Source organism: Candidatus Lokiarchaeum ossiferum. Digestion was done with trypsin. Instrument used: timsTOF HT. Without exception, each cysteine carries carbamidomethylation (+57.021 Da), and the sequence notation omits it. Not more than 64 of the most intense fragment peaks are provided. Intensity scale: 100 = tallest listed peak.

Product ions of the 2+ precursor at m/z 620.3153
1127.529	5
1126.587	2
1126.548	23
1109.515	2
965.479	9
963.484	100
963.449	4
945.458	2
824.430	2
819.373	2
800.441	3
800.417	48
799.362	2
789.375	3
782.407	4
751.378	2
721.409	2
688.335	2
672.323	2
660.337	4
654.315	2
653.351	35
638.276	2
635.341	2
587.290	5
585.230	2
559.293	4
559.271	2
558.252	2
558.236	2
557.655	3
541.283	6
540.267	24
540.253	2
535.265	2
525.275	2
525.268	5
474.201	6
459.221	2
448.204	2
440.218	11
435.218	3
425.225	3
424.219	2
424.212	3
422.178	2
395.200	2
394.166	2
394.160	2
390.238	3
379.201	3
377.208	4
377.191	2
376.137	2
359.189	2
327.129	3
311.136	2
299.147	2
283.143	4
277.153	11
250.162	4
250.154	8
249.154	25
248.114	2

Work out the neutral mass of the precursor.
1238.616 Da; that is (m/z − 1.00728) times 2.

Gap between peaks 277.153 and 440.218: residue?
The peaks are 163.065 apart, matching tyrosine (Y) with residue mass 163.063.

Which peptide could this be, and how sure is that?
IYYFLYTEK
Conf.: 99%

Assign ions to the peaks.
- y3, 377.21
- y4, 540.27
- y5, 653.35
- y6, 800.42
- y7, 963.48
- y8, 1126.55
- b2, 277.15
- b3, 440.22
- b4, 587.29
- y3-H2O, 359.19
- y5-H2O, 635.34
- y6-H2O, 782.41
- y8-NH3, 1109.52
- a4, 559.29
- int. YTE, 394.16
- int. YYF, 474.20
- int. FLYT, 525.28